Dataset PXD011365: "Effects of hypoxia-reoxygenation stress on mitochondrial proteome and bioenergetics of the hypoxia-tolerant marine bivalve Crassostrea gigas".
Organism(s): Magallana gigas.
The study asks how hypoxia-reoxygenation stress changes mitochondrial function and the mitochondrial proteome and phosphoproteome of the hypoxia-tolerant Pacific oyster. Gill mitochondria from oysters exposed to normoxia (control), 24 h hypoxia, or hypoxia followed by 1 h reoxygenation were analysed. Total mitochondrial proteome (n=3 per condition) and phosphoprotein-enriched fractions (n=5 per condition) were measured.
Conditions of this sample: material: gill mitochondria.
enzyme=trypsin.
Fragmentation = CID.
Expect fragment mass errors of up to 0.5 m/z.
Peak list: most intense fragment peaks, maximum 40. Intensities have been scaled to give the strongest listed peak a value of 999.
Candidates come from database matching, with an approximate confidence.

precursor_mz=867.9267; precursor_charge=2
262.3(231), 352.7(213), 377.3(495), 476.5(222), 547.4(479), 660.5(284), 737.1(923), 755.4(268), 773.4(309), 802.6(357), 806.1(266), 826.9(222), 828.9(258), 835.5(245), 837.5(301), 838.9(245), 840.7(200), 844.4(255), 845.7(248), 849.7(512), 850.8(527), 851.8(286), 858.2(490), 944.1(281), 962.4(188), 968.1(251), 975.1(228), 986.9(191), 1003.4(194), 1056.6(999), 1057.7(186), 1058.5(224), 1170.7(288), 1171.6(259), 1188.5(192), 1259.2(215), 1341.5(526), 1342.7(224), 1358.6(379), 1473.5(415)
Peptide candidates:
1. YVMGNNPADLLAVDSR 0.99
Formula: C74H119N21O25S | Calculated monoisotopic mass: 1733.8407 Da | Precursor mass error: -1.0 ppm | Intensity explained: 49% | Cleavages seen: 10 of 15 | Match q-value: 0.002 | Source protein: Desmoglein-1 (DSG1, Q02413) | Protein positions: 423-438 | Taxon: Homo sapiens | Observed mass: 1733.839 Da | Residues whose order the peaks leave open: Y1-V2, G4-N5, P7-D9, S15-R16
Assigned peaks:
262.3(231) (y2), 352.7(213) (?), 377.3(495) (y3), 476.5(222) (y4), 547.4(479) (y5), 660.5(284) (y6), 737.1(923) (y14^2), 755.4(268) (y7-H2O), 773.4(309) (y7), 802.6(357) (?), 806.1(266) (?), 826.9(222) (?), 828.9(258) (?), 835.5(245) (?), 837.5(301) (?), 838.9(245) (?), 840.7(200) (?), 844.4(255) (?), 845.7(248) (?), 849.7(512) (?), 850.8(527) (?), 851.8(286) (?), 858.2(490) (?), 944.1(281) (?), 962.4(188) (b9), 968.1(251) (?), 975.1(228) (?), 986.9(191) (?), 1003.4(194) (?), 1056.6(999) (y10), 1057.7(186) (y10 13C), 1058.5(224) (b10-NH3), 1170.7(288) (y11), 1171.6(259) (?), 1188.5(192) (b11), 1259.2(215) (?), 1341.5(526) (y13), 1342.7(224) (y13 13C), 1358.6(379) (b13), 1473.5(415) (?)